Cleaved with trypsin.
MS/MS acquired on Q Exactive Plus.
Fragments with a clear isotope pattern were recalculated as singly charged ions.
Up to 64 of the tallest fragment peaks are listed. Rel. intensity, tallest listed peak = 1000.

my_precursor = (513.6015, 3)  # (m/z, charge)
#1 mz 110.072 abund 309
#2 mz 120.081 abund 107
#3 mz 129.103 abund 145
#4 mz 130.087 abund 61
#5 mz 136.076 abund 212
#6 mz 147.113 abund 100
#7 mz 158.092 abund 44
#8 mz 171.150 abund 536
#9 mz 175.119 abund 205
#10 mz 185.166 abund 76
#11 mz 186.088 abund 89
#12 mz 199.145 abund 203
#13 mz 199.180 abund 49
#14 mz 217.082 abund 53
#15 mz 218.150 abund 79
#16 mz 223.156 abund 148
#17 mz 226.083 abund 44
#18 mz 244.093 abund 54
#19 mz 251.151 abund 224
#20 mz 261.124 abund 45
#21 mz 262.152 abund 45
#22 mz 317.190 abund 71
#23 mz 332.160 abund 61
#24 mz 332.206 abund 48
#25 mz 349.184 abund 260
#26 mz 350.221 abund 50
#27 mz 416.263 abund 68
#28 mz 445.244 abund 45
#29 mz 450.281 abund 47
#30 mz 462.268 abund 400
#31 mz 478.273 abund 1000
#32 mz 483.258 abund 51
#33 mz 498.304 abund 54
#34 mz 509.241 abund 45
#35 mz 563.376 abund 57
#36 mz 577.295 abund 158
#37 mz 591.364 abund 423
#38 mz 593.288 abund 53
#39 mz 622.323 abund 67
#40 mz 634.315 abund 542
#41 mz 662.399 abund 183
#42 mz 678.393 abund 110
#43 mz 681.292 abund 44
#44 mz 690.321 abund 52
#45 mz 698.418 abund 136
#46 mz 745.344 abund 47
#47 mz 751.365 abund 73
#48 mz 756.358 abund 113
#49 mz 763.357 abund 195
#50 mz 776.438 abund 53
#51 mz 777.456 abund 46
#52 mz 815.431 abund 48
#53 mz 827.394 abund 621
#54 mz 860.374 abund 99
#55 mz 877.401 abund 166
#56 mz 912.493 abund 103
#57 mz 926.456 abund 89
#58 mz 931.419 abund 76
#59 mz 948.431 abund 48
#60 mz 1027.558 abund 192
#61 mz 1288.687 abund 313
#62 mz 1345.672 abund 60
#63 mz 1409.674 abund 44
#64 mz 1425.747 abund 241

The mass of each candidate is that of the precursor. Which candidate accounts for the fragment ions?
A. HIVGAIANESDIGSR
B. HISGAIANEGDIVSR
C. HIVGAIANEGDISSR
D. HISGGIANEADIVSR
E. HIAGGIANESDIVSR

C.

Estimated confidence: 0.99
Identified fragments: y1 175.12 | y2 262.15 | y3 349.18 | y4 462.27 | y5 577.30 | y6 634.32 | y7 763.36 | y8 877.40 | y9 948.43 | b2 251.15 | b3 350.22 | b5 478.27 | b6 591.36 | b7 662.40 | b8 776.44 | y1-NH3 158.09 | y3-NH3 332.16 | y4-NH3 445.24 | y7-H2O 745.34 | y8-NH3 860.37 | y9-NH3 931.42 | b3-H2O 332.21 | a2 223.16 | a5 450.28 | int. AN 186.09 | int. NE-H2O 226.08 | int. NE 244.09 | immonium H 110.07